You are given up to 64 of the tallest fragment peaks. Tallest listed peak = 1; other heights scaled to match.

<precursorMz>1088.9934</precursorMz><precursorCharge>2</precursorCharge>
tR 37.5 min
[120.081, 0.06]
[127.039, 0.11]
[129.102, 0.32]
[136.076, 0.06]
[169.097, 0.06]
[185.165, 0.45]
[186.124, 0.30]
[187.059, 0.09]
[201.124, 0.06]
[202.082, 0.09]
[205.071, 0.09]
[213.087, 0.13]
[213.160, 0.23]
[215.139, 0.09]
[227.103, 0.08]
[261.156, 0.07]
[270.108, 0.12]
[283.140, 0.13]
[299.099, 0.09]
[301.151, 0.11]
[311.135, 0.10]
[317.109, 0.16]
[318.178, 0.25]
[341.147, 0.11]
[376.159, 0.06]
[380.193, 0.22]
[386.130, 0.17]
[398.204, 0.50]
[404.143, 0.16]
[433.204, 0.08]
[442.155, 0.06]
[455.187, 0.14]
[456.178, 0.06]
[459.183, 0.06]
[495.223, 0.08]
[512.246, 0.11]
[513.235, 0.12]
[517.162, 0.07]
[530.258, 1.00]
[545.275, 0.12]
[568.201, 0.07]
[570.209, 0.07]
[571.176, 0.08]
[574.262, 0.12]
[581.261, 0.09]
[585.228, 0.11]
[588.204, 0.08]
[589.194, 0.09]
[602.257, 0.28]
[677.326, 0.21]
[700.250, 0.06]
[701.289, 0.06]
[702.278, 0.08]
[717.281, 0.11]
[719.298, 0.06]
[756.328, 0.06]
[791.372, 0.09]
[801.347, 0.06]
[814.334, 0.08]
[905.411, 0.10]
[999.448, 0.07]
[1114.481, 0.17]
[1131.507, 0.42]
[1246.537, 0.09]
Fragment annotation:
y2+	261.156
y3+	318.178
y4+	433.204
y5+	530.258
y6+	677.326
y7+	791.372
y8+	905.411
y10+	1131.507
y11+	1246.537
b2+	213.160
y3-NH3+	301.151
y5-H2O+	512.246
y5-NH3+	513.235
y10-NH3+	1114.481
b8-NH3+	801.347
a2+	185.165
internal PDG	270.108
internal SDN-H2O	299.099
internal SDN	317.109
internal PEN	341.147
internal NNF	376.159
internal PDGK	398.204
internal SDNS	404.143
internal PENN	455.187
internal PENNF	602.257
imm F	120.081
First choice: VISDNSMALDPENNFPDGKN
Confidence: near certain, 99%
Modified residues: none
Molecular formula: C91H141N25O35S
Matched intensity: 58%
Specificity: one end was not made by the enzyme
Order taken from the database: V1-I2, S3-L9, P11-E12, K19-N20

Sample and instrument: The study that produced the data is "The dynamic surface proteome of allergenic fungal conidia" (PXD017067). Sample conditions: organism: Alternaria alternata; material: resting conidia. Digested with trypsin. Acquisition instrument: Q Exactive.